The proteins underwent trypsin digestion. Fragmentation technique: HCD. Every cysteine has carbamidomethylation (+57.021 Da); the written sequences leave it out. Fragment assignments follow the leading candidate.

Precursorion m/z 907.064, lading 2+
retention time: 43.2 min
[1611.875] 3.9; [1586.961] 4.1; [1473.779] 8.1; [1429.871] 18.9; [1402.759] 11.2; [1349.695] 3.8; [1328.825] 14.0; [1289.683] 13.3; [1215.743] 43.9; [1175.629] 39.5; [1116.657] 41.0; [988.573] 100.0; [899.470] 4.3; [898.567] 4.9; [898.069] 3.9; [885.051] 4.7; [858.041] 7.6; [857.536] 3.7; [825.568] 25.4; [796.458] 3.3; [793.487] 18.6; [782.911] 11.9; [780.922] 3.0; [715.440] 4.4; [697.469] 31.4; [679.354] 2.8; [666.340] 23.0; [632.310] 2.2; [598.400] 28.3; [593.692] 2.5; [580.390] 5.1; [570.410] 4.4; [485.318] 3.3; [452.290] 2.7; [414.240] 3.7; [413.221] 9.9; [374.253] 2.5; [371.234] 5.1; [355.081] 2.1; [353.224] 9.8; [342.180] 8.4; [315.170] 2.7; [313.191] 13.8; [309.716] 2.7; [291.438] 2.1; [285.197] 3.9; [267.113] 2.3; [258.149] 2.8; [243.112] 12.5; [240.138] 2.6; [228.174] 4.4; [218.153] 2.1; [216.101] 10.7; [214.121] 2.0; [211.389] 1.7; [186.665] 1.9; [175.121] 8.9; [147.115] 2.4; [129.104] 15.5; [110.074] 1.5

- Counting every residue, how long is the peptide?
  A total of 17 residues.

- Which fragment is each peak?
  175.121 [y_1], 214.121 [int(NV)], 228.174 [b_2], 240.138 [int(GVT-18)], 258.149 [int(GVT)], 285.197 [b_3], 342.180 [int(GNVA)], 371.234 [int(GVTI)], 485.318 [b_5], 570.410 [a_6], 580.390 [b_6-18], 598.400 [b_6], 697.469 [b_7], 715.440 [y_13^2+], 793.487 [y_15^2+], 825.568 [b_8], 857.536 [y_16^2+], 898.069 [parent-18^2+], 898.567 [parent-18^2+ isotope], 988.573 [y_9], 1215.743 [y_11], 1328.825 [y_12], 1429.871 [y_13]

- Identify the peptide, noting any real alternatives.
  1. VKGVTIVKPIVYGNVAR (confident)